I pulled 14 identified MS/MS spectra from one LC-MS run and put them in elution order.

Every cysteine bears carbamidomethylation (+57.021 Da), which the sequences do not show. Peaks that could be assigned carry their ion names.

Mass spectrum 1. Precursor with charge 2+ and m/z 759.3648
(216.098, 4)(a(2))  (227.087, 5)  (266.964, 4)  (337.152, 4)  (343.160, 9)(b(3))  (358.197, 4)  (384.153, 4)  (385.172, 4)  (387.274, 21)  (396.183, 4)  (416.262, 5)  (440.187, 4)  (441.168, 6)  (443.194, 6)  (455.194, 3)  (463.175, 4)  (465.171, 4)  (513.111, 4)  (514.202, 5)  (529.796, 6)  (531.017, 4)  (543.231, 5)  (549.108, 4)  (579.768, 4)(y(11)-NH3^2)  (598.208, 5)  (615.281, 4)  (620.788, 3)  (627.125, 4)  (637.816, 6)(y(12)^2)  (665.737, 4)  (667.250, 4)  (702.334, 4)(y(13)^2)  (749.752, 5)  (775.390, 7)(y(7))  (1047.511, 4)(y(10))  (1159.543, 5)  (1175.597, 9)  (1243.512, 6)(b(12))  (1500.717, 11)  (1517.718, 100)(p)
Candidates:
1. NEVQSGQNGEEAKK, probability 99%
Precursor error: +2.2 ppm
Matched intensity: 47%

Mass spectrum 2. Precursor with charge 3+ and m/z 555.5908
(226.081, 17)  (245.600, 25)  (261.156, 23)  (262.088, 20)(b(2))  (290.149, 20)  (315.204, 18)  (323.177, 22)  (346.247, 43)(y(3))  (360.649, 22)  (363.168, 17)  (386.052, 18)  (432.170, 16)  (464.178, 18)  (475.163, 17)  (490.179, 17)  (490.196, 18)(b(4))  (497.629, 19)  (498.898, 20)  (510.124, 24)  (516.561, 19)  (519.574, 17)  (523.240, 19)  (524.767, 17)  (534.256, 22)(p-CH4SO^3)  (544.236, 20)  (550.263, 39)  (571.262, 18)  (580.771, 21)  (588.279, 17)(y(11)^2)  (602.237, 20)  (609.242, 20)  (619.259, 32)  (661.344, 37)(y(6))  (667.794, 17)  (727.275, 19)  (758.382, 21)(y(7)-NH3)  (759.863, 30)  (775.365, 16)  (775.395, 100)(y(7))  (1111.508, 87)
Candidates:
1. M(ox)NEVQSGQNGEEAKK, probability 90%
Precursor error: +2.0 ppm
Matched intensity: 28%

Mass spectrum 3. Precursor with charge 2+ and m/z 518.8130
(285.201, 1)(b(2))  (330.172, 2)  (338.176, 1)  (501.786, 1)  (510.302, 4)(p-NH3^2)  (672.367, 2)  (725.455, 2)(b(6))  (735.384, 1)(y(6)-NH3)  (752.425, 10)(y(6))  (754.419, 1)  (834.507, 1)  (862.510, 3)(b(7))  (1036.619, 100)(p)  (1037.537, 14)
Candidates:
1. KRPVMLHR, probability 90%
Precursor error: -0.9 ppm
Matched intensity: 84%

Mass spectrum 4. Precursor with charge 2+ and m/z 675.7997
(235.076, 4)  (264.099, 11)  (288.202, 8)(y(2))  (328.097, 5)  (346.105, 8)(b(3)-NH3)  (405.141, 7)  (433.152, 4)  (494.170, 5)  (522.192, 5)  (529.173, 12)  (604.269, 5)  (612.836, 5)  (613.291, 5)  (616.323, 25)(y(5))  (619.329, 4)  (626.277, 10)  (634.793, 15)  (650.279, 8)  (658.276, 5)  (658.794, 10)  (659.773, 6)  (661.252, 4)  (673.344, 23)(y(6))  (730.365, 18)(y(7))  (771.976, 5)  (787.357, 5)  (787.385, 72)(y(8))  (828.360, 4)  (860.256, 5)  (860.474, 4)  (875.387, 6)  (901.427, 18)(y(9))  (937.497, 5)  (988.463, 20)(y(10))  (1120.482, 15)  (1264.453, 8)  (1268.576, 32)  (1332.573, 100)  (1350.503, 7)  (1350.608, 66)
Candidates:
1. QSM(ox)SNGGGPACLR, probability 99%
Precursor error: +2.4 ppm
Matched intensity: 33%

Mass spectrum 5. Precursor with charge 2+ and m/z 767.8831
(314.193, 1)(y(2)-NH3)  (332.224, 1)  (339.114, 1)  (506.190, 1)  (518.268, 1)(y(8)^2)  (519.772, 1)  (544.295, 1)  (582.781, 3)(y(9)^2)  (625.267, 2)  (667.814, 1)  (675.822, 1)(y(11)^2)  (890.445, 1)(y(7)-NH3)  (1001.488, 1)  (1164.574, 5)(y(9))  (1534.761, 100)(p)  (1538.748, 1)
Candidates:
1. AIADEQAQFTERR, probability 90%
Precursor error: -1.3 ppm
Matched intensity: 91%

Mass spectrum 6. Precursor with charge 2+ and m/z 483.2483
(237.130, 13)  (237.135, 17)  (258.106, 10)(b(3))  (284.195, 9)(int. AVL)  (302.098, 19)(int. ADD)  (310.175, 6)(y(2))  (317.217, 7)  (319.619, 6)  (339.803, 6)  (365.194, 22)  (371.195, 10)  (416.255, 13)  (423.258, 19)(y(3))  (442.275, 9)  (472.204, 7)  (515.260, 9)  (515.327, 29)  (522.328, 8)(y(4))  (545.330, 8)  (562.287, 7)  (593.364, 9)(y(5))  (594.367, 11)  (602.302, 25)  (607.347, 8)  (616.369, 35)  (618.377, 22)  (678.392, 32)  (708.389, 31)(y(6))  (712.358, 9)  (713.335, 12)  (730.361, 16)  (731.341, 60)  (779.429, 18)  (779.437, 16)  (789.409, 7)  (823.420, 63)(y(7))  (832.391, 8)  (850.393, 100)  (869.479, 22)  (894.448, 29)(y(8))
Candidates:
1. AADDAVLYK, probability 99%
Precursor error: -4.7 ppm
Matched intensity: 26%

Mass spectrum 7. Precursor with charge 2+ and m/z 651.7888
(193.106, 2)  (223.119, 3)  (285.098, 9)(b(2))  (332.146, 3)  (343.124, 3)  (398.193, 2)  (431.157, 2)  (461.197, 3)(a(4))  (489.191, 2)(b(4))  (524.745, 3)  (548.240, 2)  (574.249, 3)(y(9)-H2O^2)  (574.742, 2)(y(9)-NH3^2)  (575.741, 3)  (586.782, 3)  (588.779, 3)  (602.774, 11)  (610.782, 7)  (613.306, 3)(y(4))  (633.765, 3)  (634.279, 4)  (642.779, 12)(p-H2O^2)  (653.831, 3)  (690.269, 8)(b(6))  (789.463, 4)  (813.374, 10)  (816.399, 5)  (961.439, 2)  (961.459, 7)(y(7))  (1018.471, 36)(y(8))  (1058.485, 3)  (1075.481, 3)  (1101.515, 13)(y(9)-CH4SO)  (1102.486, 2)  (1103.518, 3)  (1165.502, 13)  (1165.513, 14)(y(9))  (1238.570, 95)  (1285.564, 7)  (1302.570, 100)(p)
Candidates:
1. HM(ox)GFSNYQFR, probability 99%
Precursor error: +1.5 ppm
Matched intensity: 51%

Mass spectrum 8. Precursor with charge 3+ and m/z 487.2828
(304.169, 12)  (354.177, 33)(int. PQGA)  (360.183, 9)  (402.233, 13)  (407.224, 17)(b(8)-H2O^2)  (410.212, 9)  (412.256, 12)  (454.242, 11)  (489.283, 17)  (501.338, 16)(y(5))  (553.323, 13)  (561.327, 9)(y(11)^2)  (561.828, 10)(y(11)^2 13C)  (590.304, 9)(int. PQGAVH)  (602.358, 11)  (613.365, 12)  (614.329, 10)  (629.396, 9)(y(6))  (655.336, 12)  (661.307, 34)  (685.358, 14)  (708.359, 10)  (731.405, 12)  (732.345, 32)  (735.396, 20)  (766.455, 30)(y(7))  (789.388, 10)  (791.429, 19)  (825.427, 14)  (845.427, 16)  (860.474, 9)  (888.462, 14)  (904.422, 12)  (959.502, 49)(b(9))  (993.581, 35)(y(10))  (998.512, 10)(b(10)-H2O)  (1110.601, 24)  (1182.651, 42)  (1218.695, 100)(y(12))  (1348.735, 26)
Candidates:
1. QLPQGAVHQGLALK, probability 90%
Precursor error: -2.8 ppm
Matched intensity: 42%

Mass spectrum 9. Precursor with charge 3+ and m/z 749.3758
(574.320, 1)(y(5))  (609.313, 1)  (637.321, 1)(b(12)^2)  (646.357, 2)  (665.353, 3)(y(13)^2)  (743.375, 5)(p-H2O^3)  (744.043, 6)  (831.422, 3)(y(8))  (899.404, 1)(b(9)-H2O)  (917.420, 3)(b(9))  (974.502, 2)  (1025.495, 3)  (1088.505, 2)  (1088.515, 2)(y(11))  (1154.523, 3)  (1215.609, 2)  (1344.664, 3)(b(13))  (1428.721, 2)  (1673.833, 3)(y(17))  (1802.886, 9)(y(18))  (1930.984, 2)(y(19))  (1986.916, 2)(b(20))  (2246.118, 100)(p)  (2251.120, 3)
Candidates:
1. ESVKETGADLKDAAGEAGQELK, probability 90%
Precursor error: -0.8 ppm
Matched intensity: 85%

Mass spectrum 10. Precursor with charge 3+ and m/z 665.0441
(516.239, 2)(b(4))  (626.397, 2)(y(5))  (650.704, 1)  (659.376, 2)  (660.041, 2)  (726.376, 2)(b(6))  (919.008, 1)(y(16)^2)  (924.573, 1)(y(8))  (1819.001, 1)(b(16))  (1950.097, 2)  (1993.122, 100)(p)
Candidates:
1. RTEEPITLEAARPQIIR, probability 90%
Precursor error: -0.6 ppm
Matched intensity: 94%

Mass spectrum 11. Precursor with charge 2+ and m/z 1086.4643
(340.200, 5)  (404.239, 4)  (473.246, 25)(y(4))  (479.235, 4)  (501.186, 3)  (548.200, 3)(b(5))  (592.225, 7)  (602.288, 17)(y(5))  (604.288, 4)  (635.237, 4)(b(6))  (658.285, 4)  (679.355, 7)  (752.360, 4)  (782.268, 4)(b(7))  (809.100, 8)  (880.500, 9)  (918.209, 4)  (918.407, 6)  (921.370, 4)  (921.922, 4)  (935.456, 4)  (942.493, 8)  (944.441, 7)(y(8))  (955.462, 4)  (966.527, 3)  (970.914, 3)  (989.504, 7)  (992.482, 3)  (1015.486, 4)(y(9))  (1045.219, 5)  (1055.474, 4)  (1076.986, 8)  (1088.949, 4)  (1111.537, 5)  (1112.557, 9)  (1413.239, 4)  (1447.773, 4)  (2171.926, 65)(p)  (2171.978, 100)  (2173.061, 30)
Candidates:
1. SAMEESM(ox)LDFAENVEPNSR, probability 90%
Precursor error: -0.3 ppm
Matched intensity: 31%

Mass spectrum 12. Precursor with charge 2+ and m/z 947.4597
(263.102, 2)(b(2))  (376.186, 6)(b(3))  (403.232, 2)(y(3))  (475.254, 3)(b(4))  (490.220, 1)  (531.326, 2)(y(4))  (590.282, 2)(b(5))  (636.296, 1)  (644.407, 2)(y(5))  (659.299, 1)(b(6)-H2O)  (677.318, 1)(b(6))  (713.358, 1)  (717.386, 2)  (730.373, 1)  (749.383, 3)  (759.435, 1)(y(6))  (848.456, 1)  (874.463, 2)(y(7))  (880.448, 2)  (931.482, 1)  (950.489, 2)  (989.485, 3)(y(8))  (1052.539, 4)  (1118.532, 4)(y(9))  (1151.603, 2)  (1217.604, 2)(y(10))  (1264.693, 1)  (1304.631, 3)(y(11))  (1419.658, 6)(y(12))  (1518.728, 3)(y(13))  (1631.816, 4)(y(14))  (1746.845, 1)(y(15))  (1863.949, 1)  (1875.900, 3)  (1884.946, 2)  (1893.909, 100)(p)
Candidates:
1. FDLVDSVEDDDLKVER, probability 99%
Precursor error: +2.4 ppm
Matched intensity: 84%

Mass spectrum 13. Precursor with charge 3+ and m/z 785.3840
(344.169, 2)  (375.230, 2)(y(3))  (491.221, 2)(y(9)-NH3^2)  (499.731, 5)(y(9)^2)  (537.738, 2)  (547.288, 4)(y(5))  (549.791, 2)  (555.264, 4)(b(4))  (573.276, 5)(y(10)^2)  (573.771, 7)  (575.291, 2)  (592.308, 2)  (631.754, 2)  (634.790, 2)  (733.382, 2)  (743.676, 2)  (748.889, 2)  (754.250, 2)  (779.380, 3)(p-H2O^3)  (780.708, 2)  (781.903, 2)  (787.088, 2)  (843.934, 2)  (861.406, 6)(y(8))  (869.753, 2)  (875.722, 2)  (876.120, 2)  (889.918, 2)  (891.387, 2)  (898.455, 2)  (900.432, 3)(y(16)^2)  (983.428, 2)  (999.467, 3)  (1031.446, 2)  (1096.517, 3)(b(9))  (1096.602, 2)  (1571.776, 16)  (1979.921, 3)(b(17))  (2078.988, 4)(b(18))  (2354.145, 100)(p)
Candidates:
1. WRPDWGGQLLFHNAEGDVTR, probability 90%
Precursor error: -2.1 ppm
Matched intensity: 67%

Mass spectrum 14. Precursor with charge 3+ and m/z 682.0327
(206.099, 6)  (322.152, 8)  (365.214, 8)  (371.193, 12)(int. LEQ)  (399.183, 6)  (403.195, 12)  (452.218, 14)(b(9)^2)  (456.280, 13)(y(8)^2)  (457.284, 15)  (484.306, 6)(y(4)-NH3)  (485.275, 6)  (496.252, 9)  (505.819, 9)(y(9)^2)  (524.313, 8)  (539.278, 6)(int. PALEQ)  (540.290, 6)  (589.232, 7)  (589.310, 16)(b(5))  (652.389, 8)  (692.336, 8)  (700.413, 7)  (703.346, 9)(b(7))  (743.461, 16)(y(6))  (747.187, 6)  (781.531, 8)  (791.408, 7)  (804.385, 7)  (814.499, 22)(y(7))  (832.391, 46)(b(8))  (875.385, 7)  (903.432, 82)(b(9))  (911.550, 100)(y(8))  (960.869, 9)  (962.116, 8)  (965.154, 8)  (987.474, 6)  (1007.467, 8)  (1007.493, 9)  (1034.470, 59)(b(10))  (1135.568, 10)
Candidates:
1. RFGLDGGEAMVPALEQIIK, probability 90%
Precursor error: -2.9 ppm
Matched intensity: 67%

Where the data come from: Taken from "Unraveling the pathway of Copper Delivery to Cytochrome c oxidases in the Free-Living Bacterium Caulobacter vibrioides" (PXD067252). This one is from Caulobacter vibrioides NA1000. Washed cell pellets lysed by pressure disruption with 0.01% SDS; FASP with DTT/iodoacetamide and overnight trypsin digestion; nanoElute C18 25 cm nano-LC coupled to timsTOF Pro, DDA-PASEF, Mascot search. Experimental condition: strain: NA1000; material: whole cells. enzyme=trypsin. Measurements were performed with timsTOF Pro as the instrument.